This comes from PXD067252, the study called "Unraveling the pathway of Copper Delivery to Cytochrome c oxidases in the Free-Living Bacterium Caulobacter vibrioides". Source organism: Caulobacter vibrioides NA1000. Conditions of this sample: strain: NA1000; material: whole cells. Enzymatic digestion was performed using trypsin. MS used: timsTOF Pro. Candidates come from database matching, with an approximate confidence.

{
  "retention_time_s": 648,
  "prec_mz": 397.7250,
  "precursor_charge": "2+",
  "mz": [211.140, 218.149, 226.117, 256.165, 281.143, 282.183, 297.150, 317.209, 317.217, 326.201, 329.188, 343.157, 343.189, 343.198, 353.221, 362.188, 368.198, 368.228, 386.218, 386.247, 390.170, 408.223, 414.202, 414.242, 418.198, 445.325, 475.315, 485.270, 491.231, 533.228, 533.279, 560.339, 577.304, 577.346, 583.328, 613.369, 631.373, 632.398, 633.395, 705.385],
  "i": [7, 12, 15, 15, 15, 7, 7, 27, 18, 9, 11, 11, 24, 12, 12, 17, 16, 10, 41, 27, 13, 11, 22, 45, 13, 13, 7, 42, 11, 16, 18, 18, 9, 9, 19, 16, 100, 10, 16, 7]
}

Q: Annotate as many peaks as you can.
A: y2 (218.149); y3 (317.217); internal DKV (343.198); y5 (560.339); b5 (577.304); y6-18 (613.369); y6 (631.373)

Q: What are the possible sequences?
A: YADKVAK (highly likely)